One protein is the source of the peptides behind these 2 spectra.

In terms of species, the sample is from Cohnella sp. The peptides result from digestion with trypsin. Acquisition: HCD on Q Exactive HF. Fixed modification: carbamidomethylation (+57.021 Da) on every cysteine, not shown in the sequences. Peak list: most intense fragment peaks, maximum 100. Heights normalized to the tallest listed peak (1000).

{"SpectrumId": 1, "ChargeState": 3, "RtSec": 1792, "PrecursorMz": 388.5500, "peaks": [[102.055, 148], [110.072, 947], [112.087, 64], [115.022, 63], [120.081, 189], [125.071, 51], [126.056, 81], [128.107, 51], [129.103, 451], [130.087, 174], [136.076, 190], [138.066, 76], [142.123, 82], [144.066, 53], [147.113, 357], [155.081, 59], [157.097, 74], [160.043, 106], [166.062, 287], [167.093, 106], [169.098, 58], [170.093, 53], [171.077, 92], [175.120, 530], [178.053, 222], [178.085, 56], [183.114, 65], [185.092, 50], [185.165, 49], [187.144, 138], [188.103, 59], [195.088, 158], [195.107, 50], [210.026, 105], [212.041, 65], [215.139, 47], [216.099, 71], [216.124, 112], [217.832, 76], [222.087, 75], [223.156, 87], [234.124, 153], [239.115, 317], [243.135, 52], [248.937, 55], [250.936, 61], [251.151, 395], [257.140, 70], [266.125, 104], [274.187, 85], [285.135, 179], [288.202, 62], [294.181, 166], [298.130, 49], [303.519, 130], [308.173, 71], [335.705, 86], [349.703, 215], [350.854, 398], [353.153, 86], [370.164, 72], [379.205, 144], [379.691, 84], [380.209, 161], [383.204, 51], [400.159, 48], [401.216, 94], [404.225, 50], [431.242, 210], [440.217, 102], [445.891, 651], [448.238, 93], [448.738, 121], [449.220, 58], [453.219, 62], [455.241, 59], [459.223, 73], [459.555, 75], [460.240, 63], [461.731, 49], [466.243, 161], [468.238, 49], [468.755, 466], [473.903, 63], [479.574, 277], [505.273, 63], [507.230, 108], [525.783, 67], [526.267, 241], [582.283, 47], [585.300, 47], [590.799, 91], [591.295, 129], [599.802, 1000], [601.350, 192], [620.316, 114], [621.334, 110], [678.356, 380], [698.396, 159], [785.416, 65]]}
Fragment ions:
| m/z | ion |
|---|---|
| 147.113 | y(1) +K |
| 294.181 | y(2) +F |
| 431.242 | y(3) +H |
| 216.124 | y(3)++ |
| 601.350 | y(5) +GI |
| 698.396 | y(6) +P |
| 349.703 | y(6)++ |
| 525.783 | y(9)++ +HQS |
| 350.854 | y(9)+++ |
| 251.151 | b(2) +IH |
| 379.205 | b(3) +Q |
| 466.243 | b(4) +S |
| 620.316 | b(6) +PG |
| 129.103 | y(1)-H2O |
| 130.087 | y(1)-NH3 |
| 448.738 | y(8)-NH3++ |
| 449.220 | b(4)-NH3 |
| 223.156 | a(2) |
| 308.173 | GIH internal |
| 455.241 | GIHF internal |
| 110.072 | Imm-H |
| 120.081 | Imm-F |
Peptide candidates:
1. IHQSPGIHFK, 0.99

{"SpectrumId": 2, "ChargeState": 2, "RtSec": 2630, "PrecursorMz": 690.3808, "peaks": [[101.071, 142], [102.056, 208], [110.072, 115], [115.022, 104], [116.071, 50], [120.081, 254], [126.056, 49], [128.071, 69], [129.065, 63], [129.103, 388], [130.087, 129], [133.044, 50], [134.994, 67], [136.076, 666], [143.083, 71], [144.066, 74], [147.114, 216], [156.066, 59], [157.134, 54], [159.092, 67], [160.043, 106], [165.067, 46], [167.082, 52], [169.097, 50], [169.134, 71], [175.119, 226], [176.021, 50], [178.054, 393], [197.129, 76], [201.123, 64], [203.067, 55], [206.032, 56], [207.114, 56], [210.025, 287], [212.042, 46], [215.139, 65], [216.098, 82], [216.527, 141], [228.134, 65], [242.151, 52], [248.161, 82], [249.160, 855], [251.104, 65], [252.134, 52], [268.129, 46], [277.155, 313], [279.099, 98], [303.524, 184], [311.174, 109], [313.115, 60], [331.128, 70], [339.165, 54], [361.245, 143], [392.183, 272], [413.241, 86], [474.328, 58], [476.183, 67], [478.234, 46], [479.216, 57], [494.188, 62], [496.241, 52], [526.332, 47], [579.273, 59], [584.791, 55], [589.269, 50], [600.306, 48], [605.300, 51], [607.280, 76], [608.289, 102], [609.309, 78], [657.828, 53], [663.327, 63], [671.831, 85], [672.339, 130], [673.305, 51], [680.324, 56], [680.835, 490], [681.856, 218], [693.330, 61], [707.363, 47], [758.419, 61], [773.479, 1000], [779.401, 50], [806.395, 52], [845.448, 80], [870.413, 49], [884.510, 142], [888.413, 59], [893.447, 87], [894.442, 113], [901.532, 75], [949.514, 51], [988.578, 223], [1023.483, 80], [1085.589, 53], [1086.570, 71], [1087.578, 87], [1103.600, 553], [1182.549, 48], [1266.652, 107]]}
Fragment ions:
| m/z | ion |
|---|---|
| 147.114 | y(1) +K |
| 248.161 | y(2) +T |
| 361.245 | y(3) +L |
| 474.328 | y(4) +I |
| 773.479 | y(7) +PTT |
| 901.532 | y(8) +Q |
| 988.578 | y(9) +S |
| 1103.600 | y(10) +D |
| 1266.652 | y(11) +Y |
| 277.155 | b(2) +IY |
| 392.183 | b(3) +D |
| 479.216 | b(4) +S |
| 607.280 | b(5) +Q |
| 129.103 | y(1)-H2O |
| 130.087 | y(1)-NH3 |
| 884.510 | y(8)-NH3 |
| 1085.589 | y(10)-H2O |
| 1086.570 | y(10)-NH3 |
| 589.269 | b(5)-H2O |
| 888.413 | b(8)-H2O |
| 249.160 | a(2) |
| 681.856 | p-NH3++ |
| 197.129 | TI-H2O internal |
| 203.067 | DS internal |
| 215.139 | TI internal |
| 216.098 | SQ internal |
| 251.104 | YD-CO internal |
| 279.099 | YD internal |
| 313.115 | DSQ-H2O internal |
| 331.128 | DSQ internal |
| 413.241 | PTTI internal |
| 494.188 | YDSQ internal |
| 101.071 | Imm-Q |
| 136.076 | Imm-Y |
| 1087.578 | y(10)-NH3 isotope |
Peptide candidates:
1. IYDSQPTTILTK, 0.99

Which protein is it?
Protein HflC (KB449_28490, A0ABT6TSJ6, Cohnella hashimotonis).

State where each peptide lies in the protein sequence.
IHQSPGIHFK (44-53), IYDSQPTTILTK (69-80).

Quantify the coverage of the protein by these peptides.
Of the 290 residues in the protein, the peptides cover 22, or 8%.